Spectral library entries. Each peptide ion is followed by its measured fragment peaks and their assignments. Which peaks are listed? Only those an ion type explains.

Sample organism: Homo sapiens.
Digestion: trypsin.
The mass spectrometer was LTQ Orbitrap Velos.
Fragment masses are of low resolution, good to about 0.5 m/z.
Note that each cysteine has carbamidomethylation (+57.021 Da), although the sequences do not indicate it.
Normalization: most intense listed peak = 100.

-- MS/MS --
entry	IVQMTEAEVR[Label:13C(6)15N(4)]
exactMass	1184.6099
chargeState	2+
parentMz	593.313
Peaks
Mz 185.16 Int 9 "y(1) or a(2)" | Mz 213.16 Int 9 "b(2)" | Mz 284.25 Int 11 "y(2)" | Mz 341.17 Int 24 "b(3)" | Mz 413.23 Int 11 "y(3)" | Mz 472.30 Int 13 "b(4)" | Mz 478.35 Int 58 "y(8)-H2O 2+" | Mz 484.24 Int 16 "y(4)" | Mz 487.26 Int 100 "y(8) 2+" | Mz 573.34 Int 14 "b(5)" |
Mz 583.98 Int 75 "p-H2O 2+" | Mz 613.30 Int 18 "y(5)" | Mz 684.40 Int 7 "b(6)-H2O" | Mz 702.35 Int 8 "b(6)" | Mz 714.39 Int 34 "y(6)" | Mz 715.40 Int 11 "y(6) isotope" | Mz 773.45 Int 8 "b(7)" | Mz 845.39 Int 45 "y(7)" | Mz 846.44 Int 22 "y(7) isotope" | Mz 902.55 Int 9 "b(8)" |
Mz 973.42 Int 39 "y(8)" | Mz 974.42 Int 26 "y(8) isotope" | Mz 1001.48 Int 8 "b(9)"
Reliability: 0.99

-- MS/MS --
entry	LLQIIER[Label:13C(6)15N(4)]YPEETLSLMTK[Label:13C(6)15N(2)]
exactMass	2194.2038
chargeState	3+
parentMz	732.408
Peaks
Mz 578.89 Int 43 "y(10) 2+" | Mz 581.40 Int 13 "b(5)" | Mz 587.36 Int 16 "y(5)" | Mz 633.55 Int 18 "b(10) 2+" | Mz 657.04 Int 50 "y(16) 3+" | Mz 801.32 Int 13 "y(7)" | Mz 807.70 Int 52 "y(13) 2+" | Mz 864.47 Int 91 "y(14) 2+" | Mz 876.57 Int 18 "b(7)" | Mz 921.00 Int 100 "y(15) 2+" |
Mz 970.66 Int 13 "b(16) 2+" | Mz 985.05 Int 91 "y(16) 2+" | Mz 1039.56 Int 18 "b(8)" | Mz 1156.55 Int 19 "y(10)"
Reliability: 0.99